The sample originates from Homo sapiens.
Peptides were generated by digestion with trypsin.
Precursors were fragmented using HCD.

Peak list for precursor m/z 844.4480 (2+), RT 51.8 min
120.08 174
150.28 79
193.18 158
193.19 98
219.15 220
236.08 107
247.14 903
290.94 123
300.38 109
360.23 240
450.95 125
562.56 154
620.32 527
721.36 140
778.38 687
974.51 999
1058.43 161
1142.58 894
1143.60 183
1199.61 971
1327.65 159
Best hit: VFLQGPAPVGTPSFNR as its M+1 isotope (90%)
Mods: none | Theoretical neutral mass: 1685.8889 Da | Species: Homo sapiens | Stretches of unproven order: V1-F2, P6-A7, P8-V9, P12-R16
Fragment matches:
F immonium: 120.08
a2: 219.15
b2: 247.14
b3: 360.23
y5: 620.32
y6: 721.36
y7: 778.38
y9: 974.51
y11: 1142.58
y12: 1199.61